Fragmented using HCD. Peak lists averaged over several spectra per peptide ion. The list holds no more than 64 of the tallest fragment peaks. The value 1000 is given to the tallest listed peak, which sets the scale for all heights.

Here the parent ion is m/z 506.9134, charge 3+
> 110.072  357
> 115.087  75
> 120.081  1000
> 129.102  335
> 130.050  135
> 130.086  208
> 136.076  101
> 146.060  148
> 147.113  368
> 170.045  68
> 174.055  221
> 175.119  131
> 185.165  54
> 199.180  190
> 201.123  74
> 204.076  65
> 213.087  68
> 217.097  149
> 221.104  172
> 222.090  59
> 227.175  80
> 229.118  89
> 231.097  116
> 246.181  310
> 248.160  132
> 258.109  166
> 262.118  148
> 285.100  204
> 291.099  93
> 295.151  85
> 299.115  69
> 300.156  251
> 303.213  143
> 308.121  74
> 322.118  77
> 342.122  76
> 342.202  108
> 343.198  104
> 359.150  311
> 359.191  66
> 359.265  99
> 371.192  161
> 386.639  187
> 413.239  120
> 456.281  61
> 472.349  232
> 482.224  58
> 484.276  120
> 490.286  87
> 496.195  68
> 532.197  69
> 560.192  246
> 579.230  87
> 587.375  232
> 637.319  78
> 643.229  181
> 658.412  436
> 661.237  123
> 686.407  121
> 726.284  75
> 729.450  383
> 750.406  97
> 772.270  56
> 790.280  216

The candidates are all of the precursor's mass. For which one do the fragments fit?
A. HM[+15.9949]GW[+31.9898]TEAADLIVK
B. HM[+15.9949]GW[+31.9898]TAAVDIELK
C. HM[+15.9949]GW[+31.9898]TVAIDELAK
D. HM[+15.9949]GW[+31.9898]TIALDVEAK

Choice A, HM[+15.9949]GW[+31.9898]TEAADLIVK.

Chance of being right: 95%
Alternatives: H[+15.9949]MGW[+31.9898]TEAADLIVK (confidence 5%)
Interpreted peaks, assuming the first: 658.412 is y6, 729.450 is y7, 147.113 is y1, 110.072 is imm(H), 129.102 is y1-H2O, 246.181 is y2, 300.156 is ADL internal, 560.192 is b4, 472.349 is y4, 587.375 is y5, 790.280 is b6, 130.086 is y1-NH3, 285.100 is b2, 386.639 is b6-H2O++, 643.229 is b5-H2O, 221.104 is b2-CH4SO, 258.109 is AAD internal, 371.192 is AADL internal, 661.237 is b5, 413.239 is ADLI internal, 342.202 is DLI internal, 359.265 is y3, 322.118 is b5-H2O++, 342.122 is b3, 726.284 is b6-CH4SO, 532.197 is a4, 496.195 is b4-CH4SO, 772.270 is b6-H2O